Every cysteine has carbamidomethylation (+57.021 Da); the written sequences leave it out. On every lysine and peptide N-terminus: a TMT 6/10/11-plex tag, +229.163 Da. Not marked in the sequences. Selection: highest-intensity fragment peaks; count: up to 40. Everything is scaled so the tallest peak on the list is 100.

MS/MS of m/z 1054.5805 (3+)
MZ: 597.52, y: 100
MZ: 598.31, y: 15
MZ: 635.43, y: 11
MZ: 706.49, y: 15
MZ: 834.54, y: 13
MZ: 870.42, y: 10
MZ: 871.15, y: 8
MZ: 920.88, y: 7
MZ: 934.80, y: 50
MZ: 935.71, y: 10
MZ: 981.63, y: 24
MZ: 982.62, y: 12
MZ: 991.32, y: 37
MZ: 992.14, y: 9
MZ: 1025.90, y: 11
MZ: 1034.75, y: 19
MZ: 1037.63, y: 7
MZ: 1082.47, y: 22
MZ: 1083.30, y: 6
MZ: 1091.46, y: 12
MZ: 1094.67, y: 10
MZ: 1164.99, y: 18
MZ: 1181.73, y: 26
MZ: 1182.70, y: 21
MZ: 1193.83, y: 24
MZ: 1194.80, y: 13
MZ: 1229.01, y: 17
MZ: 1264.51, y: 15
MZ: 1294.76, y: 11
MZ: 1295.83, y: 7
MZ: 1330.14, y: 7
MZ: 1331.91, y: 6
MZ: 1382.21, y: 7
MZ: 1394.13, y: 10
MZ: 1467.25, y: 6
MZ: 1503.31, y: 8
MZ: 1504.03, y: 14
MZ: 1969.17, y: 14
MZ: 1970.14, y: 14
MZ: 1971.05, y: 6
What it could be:
1. AVTGYKDPYTGQQISLFQAMQK (0.99)
Mods: only the fixed ones | Precursor mass error: -0.1 ppm | Matched intensity: 84% | Bond coverage: 12 of 21 | Species: Homo sapiens
Fragment matches: y3 635.43, y4 706.49, y5 834.54, y6 981.63, y7 1094.67, y8 1181.73, y9 1294.76, y15 1969.17, y20++ 1382.21, b7 1193.83, b7++ 597.52, b12++ 870.42, b13++ 934.80, b14++ 991.32, b15++ 1034.75, b16++ 1091.46, b17++ 1164.99, b18++ 1229.01, b19++ 1264.51, b20++ 1330.14, b21++ 1394.13, b15-H2O++ 1025.90, b16-H2O++ or b16-NH3++ 1082.47, y6 13C 982.62, y8 13C 1182.70, b7 13C 1194.80, y9 13C 1295.83, y15 13C 1970.14

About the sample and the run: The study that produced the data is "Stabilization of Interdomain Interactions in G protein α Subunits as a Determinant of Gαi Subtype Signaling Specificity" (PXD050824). This sample is of Homo sapiens origin. Proximity-labeling proteomics compared the interaction partners of the closely related G protein subunits Gαi1 and Gαi2 to explain why Gαi1 engages targets such as PDZ-RhoGEF more strongly. Labeled proteins were digested on bead, multiplexed with TMT 11-plex and fractionated, so each run mixes all conditions. Protease used: trypsin. For these measurements the instrument was Orbitrap Fusion and fragmentation was done by CID. Low-resolution MS/MS; allow 0.5 m/z on fragment masses.